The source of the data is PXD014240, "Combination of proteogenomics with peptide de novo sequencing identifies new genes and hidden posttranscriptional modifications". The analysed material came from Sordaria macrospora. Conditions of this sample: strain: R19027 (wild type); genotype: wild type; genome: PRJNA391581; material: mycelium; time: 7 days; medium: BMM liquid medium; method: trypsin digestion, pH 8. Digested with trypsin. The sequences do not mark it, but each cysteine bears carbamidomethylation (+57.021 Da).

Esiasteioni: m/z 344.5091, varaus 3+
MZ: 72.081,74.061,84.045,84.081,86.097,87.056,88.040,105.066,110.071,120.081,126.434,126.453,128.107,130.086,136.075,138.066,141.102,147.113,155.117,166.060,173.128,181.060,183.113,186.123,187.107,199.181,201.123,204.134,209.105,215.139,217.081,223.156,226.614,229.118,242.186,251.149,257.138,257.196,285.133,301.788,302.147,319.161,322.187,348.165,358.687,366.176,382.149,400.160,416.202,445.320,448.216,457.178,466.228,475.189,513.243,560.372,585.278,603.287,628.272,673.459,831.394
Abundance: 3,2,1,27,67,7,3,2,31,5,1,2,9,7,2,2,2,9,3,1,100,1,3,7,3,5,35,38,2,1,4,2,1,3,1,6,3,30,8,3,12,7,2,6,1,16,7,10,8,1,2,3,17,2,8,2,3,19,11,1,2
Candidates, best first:
#1 SIDLHFDGK (confidence 0.99)
PTMs: none | Molecular formula: C46H70N12O15 | Theoretical neutral mass: 1030.5084 Da | Matched intensity: 80% | Bond coverage: 7 of 8 | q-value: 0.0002 | Organism: Sordaria macrospora | Cleavage: one end was not made by the enzyme | Order taken from the database: S1-I2
Explained peaks: 74.061: y1(2+) | 84.081: immonium K-NH3 | 86.097: immonium L/I | 88.040: immonium D | 110.071: immonium H | 120.081: immonium F | 130.086: y1-NH3 | 147.113: y1 | 173.128: a2 | 183.113: b2-H2O | 186.123: y2-H2O | 187.107: y2-NH3 | 201.123: b2 | 204.134: y2 | 223.156: LH-CO internal | 229.118: ID internal | 251.149: LH internal | 257.138: HF-CO internal | 285.133: HF internal | 302.147: y5(2+) | 319.161: y3 | 358.687: y6(2+) | 366.176: DLH internal | 400.160: HFD internal | 416.202: y7(2+) | 448.216: y4-H2O | 466.228: y4 | 513.243: DLHF internal | 585.278: y5-H2O | 603.287: y5 | 831.394: y7